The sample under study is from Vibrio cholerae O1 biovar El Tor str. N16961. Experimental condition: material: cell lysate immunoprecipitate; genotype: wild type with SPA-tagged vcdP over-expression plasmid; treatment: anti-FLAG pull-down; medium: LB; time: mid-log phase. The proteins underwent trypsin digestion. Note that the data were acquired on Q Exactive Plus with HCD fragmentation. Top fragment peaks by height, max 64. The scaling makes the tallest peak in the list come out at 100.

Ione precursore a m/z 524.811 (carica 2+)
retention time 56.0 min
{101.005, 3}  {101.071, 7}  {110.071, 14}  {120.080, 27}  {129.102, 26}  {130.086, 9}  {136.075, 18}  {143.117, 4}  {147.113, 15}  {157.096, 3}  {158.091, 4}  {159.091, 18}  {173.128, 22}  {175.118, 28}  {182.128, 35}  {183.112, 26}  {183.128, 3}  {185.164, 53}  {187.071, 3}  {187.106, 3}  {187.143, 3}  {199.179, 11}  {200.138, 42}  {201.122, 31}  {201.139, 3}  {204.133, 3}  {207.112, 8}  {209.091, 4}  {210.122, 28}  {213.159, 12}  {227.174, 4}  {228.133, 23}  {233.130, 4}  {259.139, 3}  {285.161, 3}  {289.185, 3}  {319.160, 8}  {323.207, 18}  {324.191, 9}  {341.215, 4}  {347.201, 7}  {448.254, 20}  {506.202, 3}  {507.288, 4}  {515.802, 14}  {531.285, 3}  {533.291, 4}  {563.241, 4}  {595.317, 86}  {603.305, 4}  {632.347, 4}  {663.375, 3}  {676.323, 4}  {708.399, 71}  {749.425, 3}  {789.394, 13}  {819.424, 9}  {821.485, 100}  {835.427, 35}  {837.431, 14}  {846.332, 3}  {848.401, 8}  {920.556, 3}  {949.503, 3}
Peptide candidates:
  QVIIFTATR [0.99]
Molecular formula: C48H81N13O13
Intensity explained: 60%
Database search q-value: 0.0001
Protein: ATP-dependent RNA helicase, DEAD box family (VC_A0061, Q9KNA4)
Residues: 252-260
Observed mass: 1047.607 Da
Peak assignments: a1 101.07, immonium F 120.08, y1-NH3 158.09, y1 175.12, int. VI-CO 185.16, int. II-CO 199.18, a2 200.14, b2-H2O 210.12, int. VI 213.16, int. II 227.17, b2 228.13, y2-NH3 259.14, b3-H2O 323.21, b3-NH3 324.19, b3 341.22, y3 347.20, y4 448.25, p-H2O²⁺ 515.80, y5 595.32, y6 708.40, y7 821.49, y8 920.56